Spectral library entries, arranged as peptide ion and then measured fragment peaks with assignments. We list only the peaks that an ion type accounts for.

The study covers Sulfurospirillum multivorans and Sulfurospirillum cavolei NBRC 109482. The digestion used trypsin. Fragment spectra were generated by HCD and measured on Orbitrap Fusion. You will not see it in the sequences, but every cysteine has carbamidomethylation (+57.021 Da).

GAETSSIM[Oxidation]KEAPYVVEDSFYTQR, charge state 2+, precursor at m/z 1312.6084
	175.119 = 8 [y1]
	258.108 = 3 [b3]
	276.137 = 6 [int M[Oxidation]K]
	303.177 = 3 [y2]
	359.156 = 3 [b4]
	404.225 = 6 [y3]
	428.178 = 3 [b5-H2O]
	515.210 = 6 [b6-H2O]
	533.220 = 5 [b6]
	567.289 = 6 [y4]
	618.311 = 3 [a7]
	628.294 = 8 [b7-H2O]
	646.304 = 5 [b7]
	714.358 = 4 [y5]
	775.329 = 3 [b8-H2O]
	793.339 = 3 [b8]
	801.390 = 36 [y6]
	857.438 = 3 [b9-CH4SO]
	916.411 = 9 [y7]
	921.436 = 3 [b9]
	957.967 = 4 [y16-CH4SO++]
	986.479 = 10 [b10-CH4SO]
	989.966 = 4 [y16++]
	990.467 = 7 [y16++ iso1]
	1032.467 = 5 [b10-H2O]
	1045.460 = 13 [y8]
	1050.477 = 15 [b10]
	1057.517 = 15 [b11-CH4SO]
	1090.022 = 5 [y18++]
	1093.520 = 2 [a11]
	1121.515 = 21 [b11]
	1144.527 = 16 [y9]
	1152.060 = 3 [y20-CH4SO++]
	1184.063 = 6 [y20++]
	1243.597 = 6 [y10]
	1280.615 = 100 [prec-CH4SO++]
	1303.609 = 11 [prec-H2O++]
	1480.696 = 3 [b14]
	1503.712 = 45 [y12]
	1574.750 = 21 [y13]
	1703.791 = 14 [y14]
	1823.837 = 3 [b17]
	1831.891 = 6 [y15]
	1914.927 = 4 [y16-CH4SO]
ID confidence: 0.99

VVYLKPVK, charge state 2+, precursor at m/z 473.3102
	129.102 = 33 [y1-H2O]
	130.086 = 6 [y1-NH3]
	136.076 = 19 [immonium Y]
	147.113 = 14 [y1]
	169.133 = 3 [int PV-CO]
	171.149 = 100 [a2]
	197.128 = 6 [int PV]
	199.144 = 32 [b2]
	235.144 = 6 [int VY-CO]
	242.186 = 5 [int LK]
	246.181 = 2 [y2]
	249.160 = 8 [int YL-CO]
	263.139 = 6 [int VY]
	277.155 = 4 [int YL]
	325.223 = 10 [y3-H2O]
	343.234 = 67 [y3]
	362.207 = 7 [b3]
	374.242 = 22 [y6++]
	376.223 = 2 [int VYL]
	405.249 = 3 [int YLK]
	423.776 = 13 [y7++]
	453.318 = 4 [y4-H2O]
	471.329 = 22 [y4]
	475.292 = 1 [b4]
	502.303 = 2 [int YLKP]
	584.414 = 22 [y5]
	700.440 = 2 [b6]
	747.477 = 96 [y6]
	846.546 = 15 [y7]
ID confidence: 0.99

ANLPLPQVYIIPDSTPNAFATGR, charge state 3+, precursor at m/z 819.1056
	120.081 = 9 [immonium F]
	136.076 = 22 [immonium Y]
	169.061 = 6 [b2-NH3]
	175.119 = 5 [y1]
	183.149 = 5 [int LP-CO]
	185.092 = 5 [int PD-CO]
	186.087 = 49 [b2]
	211.144 = 5 [int LP]
	212.103 = 4 [int PN]
	213.087 = 17 [int PD]
	226.119 = 14 [int PQ]
	271.176 = 4 [a3]
	277.155 = 5 [int YI]
	282.108 = 6 [int PDS-H2O]
	299.171 = 15 [b3]
	300.119 = 8 [int PDS]
	325.187 = 21 [int NLP]
	333.188 = 4 [y3]
	396.224 = 6 [b4]
	401.167 = 8 [int PDST]
	404.225 = 8 [y4]
	417.217 = 16 [y8++]
	436.256 = 6 [int PLPQ]
	488.251 = 13 [int PQVY]
	509.309 = 7 [b5]
	535.324 = 11 [int PLPQV]
	551.294 = 9 [y5]
	601.335 = 20 [int PQVYI]
	608.292 = 5 [y12-H2O++]
	617.297 = 32 [y12++]
	622.332 = 8 [y6]
	673.840 = 5 [y13++]
	698.388 = 12 [int PLPQVY]
	714.420 = 14 [int PQVYII]
	736.374 = 8 [y7]
	816.463 = 4 [b8-NH3]
	833.427 = 85 [y8]
	833.483 = 10 [b8]
	934.476 = 8 [y9]
	979.526 = 5 [b9-NH3]
	996.552 = 12 [b9]
	1021.508 = 24 [y10]
	1092.611 = 6 [b10-NH3]
	1109.637 = 13 [b10]
	1136.534 = 12 [y11]
	1215.578 = 4 [y12-H2O]
	1222.722 = 6 [b11]
	1233.587 = 100 [y12]
	1346.673 = 6 [y13]
ID confidence: 0.99

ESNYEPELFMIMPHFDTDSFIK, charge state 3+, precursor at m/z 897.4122
	120.081 = 25 [immonium F]
	129.102 = 23 [y1-H2O]
	136.076 = 57 [immonium Y]
	147.113 = 24 [y1]
	199.071 = 14 [b2-H2O]
	217.082 = 12 [b2]
	260.197 = 13 [y2]
	313.114 = 54 [b3-H2O]
	331.125 = 24 [b3]
	340.187 = 41 [int PEL]
	392.200 = 16 [int LFM]
	466.193 = 14 [a4]
	476.178 = 23 [b4-H2O]
	487.255 = 18 [int PELF]
	494.189 = 12 [b4]
	494.298 = 15 [y4]
	603.793 = 14 [y10++]
	618.297 = 32 [int PELFM]
	731.381 = 30 [int PELFMI]
	972.470 = 15 [y8]
	1034.501 = 52 [y17++]
	1109.528 = 13 [y9]
	1206.580 = 100 [y10]
	1337.620 = 36 [y11]
	1450.706 = 19 [y12]
ID confidence: 0.99